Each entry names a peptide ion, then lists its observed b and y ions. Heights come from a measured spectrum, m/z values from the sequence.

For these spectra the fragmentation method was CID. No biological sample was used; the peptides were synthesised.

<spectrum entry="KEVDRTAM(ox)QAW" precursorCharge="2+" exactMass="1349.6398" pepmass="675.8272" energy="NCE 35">
<msms>
<pt x="205.097" abundance="2" ann="y1"/>
<pt x="258.145" abundance="2" ann="b2"/>
<pt x="276.134" abundance="5" ann="y2"/>
<pt x="357.213" abundance="1" ann="b3"/>
<pt x="404.193" abundance="2" ann="y3"/>
<pt x="472.240" abundance="12" ann="b4"/>
<pt x="474.234" abundance="5" ann="b8++"/>
<pt x="497.724" abundance="5" ann="y8++"/>
<pt x="538.264" abundance="17" ann="b9++"/>
<pt x="547.258" abundance="1" ann="y9++"/>
<pt x="551.228" abundance="9" ann="y4"/>
<pt x="573.782" abundance="100" ann="b10++"/>
<pt x="611.780" abundance="4" ann="y10++"/>
<pt x="622.265" abundance="2" ann="y5"/>
<pt x="628.341" abundance="5" ann="b5"/>
<pt x="729.389" abundance="2" ann="b6"/>
<pt x="800.426" abundance="15" ann="b7"/>
<pt x="879.414" abundance="13" ann="y7"/>
<pt x="947.461" abundance="10" ann="b8"/>
<pt x="994.441" abundance="4" ann="y8"/>
<pt x="1075.520" abundance="3" ann="b9"/>
<pt x="1093.510" abundance="8" ann="y9"/>
<pt x="1146.557" abundance="3" ann="b10"/>
<pt x="1222.552" abundance="9" ann="y10"/>
</msms>
</spectrum>

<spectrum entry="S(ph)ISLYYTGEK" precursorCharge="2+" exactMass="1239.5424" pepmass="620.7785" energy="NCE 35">
<msms>
<pt x="276.155" abundance="3" ann="y2"/>
<pt x="281.090" abundance="26" ann="b2"/>
<pt x="299.148" abundance="1" ann="y5++"/>
<pt x="333.177" abundance="9" ann="y3"/>
<pt x="368.122" abundance="20" ann="b3"/>
<pt x="434.225" abundance="24" ann="y4"/>
<pt x="437.221" abundance="3" ann="y7++"/>
<pt x="480.737" abundance="4" ann="y8++"/>
<pt x="481.206" abundance="15" ann="b4"/>
<pt x="537.279" abundance="3" ann="y9++"/>
<pt x="597.288" abundance="72" ann="y5"/>
<pt x="644.269" abundance="15" ann="b5"/>
<pt x="760.351" abundance="100" ann="y6"/>
<pt x="807.332" abundance="4" ann="b6"/>
<pt x="873.435" abundance="34" ann="y7"/>
<pt x="908.380" abundance="3" ann="b7"/>
<pt x="960.467" abundance="75" ann="y8"/>
<pt x="965.402" abundance="1" ann="b8"/>
<pt x="1094.444" abundance="4" ann="b9"/>
</msms>
</spectrum>

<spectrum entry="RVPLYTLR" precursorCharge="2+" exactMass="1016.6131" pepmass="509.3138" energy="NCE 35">
<msms>
<pt x="175.119" abundance="41" ann="y1"/>
<pt x="256.177" abundance="12" ann="b2"/>
<pt x="288.203" abundance="6" ann="y2"/>
<pt x="365.716" abundance="4" ann="b6++"/>
<pt x="381.729" abundance="14" ann="y6++"/>
<pt x="389.251" abundance="6" ann="y3"/>
<pt x="422.258" abundance="2" ann="b7++"/>
<pt x="431.263" abundance="3" ann="y7++"/>
<pt x="466.314" abundance="18" ann="b4"/>
<pt x="552.314" abundance="14" ann="y4"/>
<pt x="629.377" abundance="29" ann="b5"/>
<pt x="665.398" abundance="5" ann="y5"/>
<pt x="730.425" abundance="30" ann="b6"/>
<pt x="762.451" abundance="100" ann="y6"/>
<pt x="843.509" abundance="47" ann="b7"/>
<pt x="861.519" abundance="46" ann="y7"/>
</msms>
</spectrum>

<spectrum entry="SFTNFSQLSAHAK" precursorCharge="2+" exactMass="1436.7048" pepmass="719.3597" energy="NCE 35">
<msms>
<pt x="218.150" abundance="3" ann="y2"/>
<pt x="235.108" abundance="5" ann="b2"/>
<pt x="313.685" abundance="1" ann="y6++"/>
<pt x="336.155" abundance="4" ann="b3"/>
<pt x="355.209" abundance="15" ann="y3"/>
<pt x="377.714" abundance="1" ann="y7++"/>
<pt x="426.246" abundance="27" ann="y4"/>
<pt x="450.198" abundance="6" ann="b4"/>
<pt x="494.764" abundance="9" ann="y9++"/>
<pt x="513.278" abundance="47" ann="y5"/>
<pt x="551.786" abundance="26" ann="y10++"/>
<pt x="597.267" abundance="22" ann="b5"/>
<pt x="602.309" abundance="96" ann="y11++"/>
<pt x="610.788" abundance="3" ann="b11++"/>
<pt x="626.362" abundance="33" ann="y6"/>
<pt x="646.307" abundance="4" ann="b12++"/>
<pt x="675.844" abundance="46" ann="y12++"/>
<pt x="684.299" abundance="10" ann="b6"/>
<pt x="754.421" abundance="20" ann="y7"/>
<pt x="812.357" abundance="4" ann="b7"/>
<pt x="841.453" abundance="100" ann="y8"/>
<pt x="925.441" abundance="10" ann="b8"/>
<pt x="988.521" abundance="50" ann="y9"/>
<pt x="1012.473" abundance="7" ann="b9"/>
<pt x="1083.510" abundance="4" ann="b10"/>
<pt x="1102.564" abundance="29" ann="y10"/>
<pt x="1203.612" abundance="20" ann="y11"/>
<pt x="1220.569" abundance="16" ann="b11"/>
<pt x="1291.607" abundance="16" ann="b12"/>
</msms>
</spectrum>

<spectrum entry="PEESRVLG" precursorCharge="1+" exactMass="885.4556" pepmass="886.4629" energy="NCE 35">
<msms>
<pt x="356.145" abundance="12" ann="b3"/>
<pt x="443.177" abundance="3" ann="b4"/>
<pt x="444.293" abundance="2" ann="y4"/>
<pt x="531.325" abundance="100" ann="y5"/>
<pt x="599.278" abundance="39" ann="b5"/>
<pt x="660.367" abundance="76" ann="y6"/>
<pt x="698.347" abundance="15" ann="b6"/>
<pt x="789.410" abundance="2" ann="y7"/>
<pt x="811.431" abundance="35" ann="b7"/>
</msms>
</spectrum>

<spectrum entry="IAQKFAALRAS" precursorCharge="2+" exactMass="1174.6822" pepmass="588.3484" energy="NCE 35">
<msms>
<pt x="185.128" abundance="6" ann="b2"/>
<pt x="294.677" abundance="1" ann="y6++"/>
<pt x="313.187" abundance="13" ann="b3"/>
<pt x="333.188" abundance="13" ann="y3"/>
<pt x="432.259" abundance="6" ann="y8++"/>
<pt x="441.282" abundance="10" ann="b4"/>
<pt x="446.272" abundance="11" ann="y4"/>
<pt x="496.288" abundance="17" ann="y9++"/>
<pt x="500.309" abundance="35" ann="b9++"/>
<pt x="517.309" abundance="37" ann="y5"/>
<pt x="531.806" abundance="33" ann="y10++"/>
<pt x="535.827" abundance="26" ann="b10++"/>
<pt x="659.388" abundance="10" ann="b6"/>
<pt x="730.425" abundance="8" ann="b7"/>
<pt x="735.415" abundance="100" ann="y7"/>
<pt x="843.509" abundance="7" ann="b8"/>
<pt x="863.510" abundance="30" ann="y8"/>
<pt x="991.568" abundance="6" ann="y9"/>
<pt x="1062.605" abundance="2" ann="y10"/>
</msms>
</spectrum>

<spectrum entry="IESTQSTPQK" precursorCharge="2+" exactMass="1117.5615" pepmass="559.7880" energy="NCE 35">
<msms>
<pt x="243.134" abundance="49" ann="b2"/>
<pt x="275.171" abundance="2" ann="y2"/>
<pt x="330.166" abundance="7" ann="b3"/>
<pt x="344.685" abundance="1" ann="y6++"/>
<pt x="372.224" abundance="51" ann="y3"/>
<pt x="395.209" abundance="2" ann="y7++"/>
<pt x="431.214" abundance="4" ann="b4"/>
<pt x="438.725" abundance="6" ann="y8++"/>
<pt x="473.272" abundance="24" ann="y4"/>
<pt x="503.246" abundance="5" ann="y9++"/>
<pt x="646.304" abundance="7" ann="b6"/>
<pt x="688.362" abundance="17" ann="y6"/>
<pt x="747.352" abundance="12" ann="b7"/>
<pt x="789.410" abundance="10" ann="y7"/>
<pt x="876.442" abundance="100" ann="y8"/>
<pt x="972.463" abundance="7" ann="b9"/>
<pt x="1005.485" abundance="6" ann="y9"/>
</msms>
</spectrum>

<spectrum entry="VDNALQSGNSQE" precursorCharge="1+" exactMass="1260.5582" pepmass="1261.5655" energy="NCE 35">
<msms>
<pt x="513.267" abundance="12" ann="b5"/>
<pt x="534.215" abundance="2" ann="y5"/>
<pt x="621.247" abundance="48" ann="y6"/>
<pt x="641.325" abundance="32" ann="b6"/>
<pt x="728.357" abundance="22" ann="b7"/>
<pt x="749.306" abundance="72" ann="y7"/>
<pt x="785.379" abundance="14" ann="b8"/>
<pt x="862.390" abundance="28" ann="y8"/>
<pt x="899.422" abundance="56" ann="b9"/>
<pt x="933.427" abundance="15" ann="y9"/>
<pt x="986.454" abundance="59" ann="b10"/>
<pt x="1047.470" abundance="16" ann="y10"/>
<pt x="1114.512" abundance="100" ann="b11"/>
<pt x="1162.497" abundance="3" ann="y11"/>
</msms>
</spectrum>

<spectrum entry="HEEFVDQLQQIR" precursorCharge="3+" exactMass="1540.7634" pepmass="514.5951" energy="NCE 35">
<msms>
<pt x="175.119" abundance="12" ann="y1"/>
<pt x="208.634" abundance="1" ann="y3++"/>
<pt x="272.664" abundance="8" ann="y4++"/>
<pt x="288.203" abundance="19" ann="y2"/>
<pt x="321.648" abundance="7" ann="b5++"/>
<pt x="329.206" abundance="9" ann="y5++"/>
<pt x="379.161" abundance="7" ann="b6++"/>
<pt x="393.235" abundance="7" ann="y6++"/>
<pt x="396.151" abundance="1" ann="b3"/>
<pt x="416.262" abundance="34" ann="y3"/>
<pt x="443.190" abundance="17" ann="b7++"/>
<pt x="450.749" abundance="14" ann="y7++"/>
<pt x="500.283" abundance="100" ann="y8++"/>
<pt x="543.220" abundance="9" ann="b4"/>
<pt x="544.320" abundance="87" ann="y4"/>
<pt x="563.762" abundance="20" ann="b9++"/>
<pt x="627.791" abundance="27" ann="b10++"/>
<pt x="638.338" abundance="2" ann="y10++"/>
<pt x="642.288" abundance="32" ann="b5"/>
<pt x="657.404" abundance="22" ann="y5"/>
<pt x="684.333" abundance="54" ann="b11++"/>
<pt x="757.315" abundance="9" ann="b6"/>
<pt x="785.463" abundance="3" ann="y6"/>
<pt x="885.374" abundance="36" ann="b7"/>
<pt x="900.490" abundance="3" ann="y7"/>
<pt x="998.458" abundance="8" ann="b8"/>
<pt x="999.558" abundance="2" ann="y8"/>
</msms>
</spectrum>

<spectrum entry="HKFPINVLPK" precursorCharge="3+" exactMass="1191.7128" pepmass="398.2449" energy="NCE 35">
<msms>
<pt x="147.113" abundance="16" ann="y1"/>
<pt x="207.118" abundance="4" ann="b3++"/>
<pt x="228.663" abundance="5" ann="y4++"/>
<pt x="244.166" abundance="51" ann="y2"/>
<pt x="255.645" abundance="25" ann="b4++"/>
<pt x="266.161" abundance="12" ann="b2"/>
<pt x="285.684" abundance="16" ann="y5++"/>
<pt x="312.187" abundance="82" ann="b5++"/>
<pt x="342.226" abundance="9" ann="y6++"/>
<pt x="357.250" abundance="42" ann="y3"/>
<pt x="369.208" abundance="12" ann="b6++"/>
<pt x="390.753" abundance="46" ann="y7++"/>
<pt x="413.230" abundance="7" ann="b3"/>
<pt x="418.742" abundance="25" ann="b7++"/>
<pt x="456.318" abundance="39" ann="y4"/>
<pt x="464.287" abundance="11" ann="y8++"/>
<pt x="475.285" abundance="100" ann="b8++"/>
<pt x="510.282" abundance="19" ann="b4"/>
<pt x="523.811" abundance="25" ann="b9++"/>
<pt x="528.334" abundance="26" ann="y9++"/>
<pt x="570.361" abundance="100" ann="y5"/>
<pt x="623.366" abundance="14" ann="b5"/>
<pt x="683.445" abundance="7" ann="y6"/>
<pt x="737.409" abundance="2" ann="b6"/>
<pt x="949.562" abundance="4" ann="b8"/>
</msms>
</spectrum>